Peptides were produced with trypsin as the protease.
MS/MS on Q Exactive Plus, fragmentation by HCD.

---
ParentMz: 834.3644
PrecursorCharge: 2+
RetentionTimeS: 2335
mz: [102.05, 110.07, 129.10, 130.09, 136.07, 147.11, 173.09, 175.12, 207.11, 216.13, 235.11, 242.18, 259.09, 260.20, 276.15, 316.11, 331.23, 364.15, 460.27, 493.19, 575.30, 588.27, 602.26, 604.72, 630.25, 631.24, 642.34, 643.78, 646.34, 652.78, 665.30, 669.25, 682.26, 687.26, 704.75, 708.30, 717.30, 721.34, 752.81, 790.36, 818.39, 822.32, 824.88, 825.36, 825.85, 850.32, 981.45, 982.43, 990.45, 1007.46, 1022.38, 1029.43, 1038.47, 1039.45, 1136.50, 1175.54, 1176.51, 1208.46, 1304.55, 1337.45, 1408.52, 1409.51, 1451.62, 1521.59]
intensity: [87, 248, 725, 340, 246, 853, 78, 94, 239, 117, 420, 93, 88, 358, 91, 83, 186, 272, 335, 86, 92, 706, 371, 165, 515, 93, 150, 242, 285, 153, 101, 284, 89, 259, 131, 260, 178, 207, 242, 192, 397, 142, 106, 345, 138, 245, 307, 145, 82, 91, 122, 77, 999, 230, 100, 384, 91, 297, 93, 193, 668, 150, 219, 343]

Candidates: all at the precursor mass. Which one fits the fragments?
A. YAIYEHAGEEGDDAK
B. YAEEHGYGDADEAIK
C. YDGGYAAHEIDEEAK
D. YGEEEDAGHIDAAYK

B, YAEEHGYGDADEAIK.

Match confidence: 99%
Fragment matches: 147.11 (y1), 260.20 (y2), 331.23 (y3), 460.27 (y4), 575.30 (y5), 646.34 (y6), 818.39 (y8), 981.45 (y9), 1038.47 (y10), 1175.54 (y11), 588.27 (y11^2), 652.78 (y12^2), 235.11 (b2), 364.15 (b3), 493.19 (b4), 630.25 (b5), 687.26 (b6), 1022.38 (b9), 1208.46 (b11), 604.72 (b11^2), 669.25 (b12^2), 1408.52 (b13), 1521.59 (b14), 129.10 (y1-18), 130.09 (y1-17), 242.18 (y2-18), 643.78 (y12-18^2), 708.30 (y13-18^2), 207.11 (a2), 602.26 (a5), 825.36 (p-18^2), 825.85 (p-17^2), 259.09 (internal EE), 316.11 (internal ADE), 102.05 (immonium E), 110.07 (immonium H), 136.07 (immonium Y)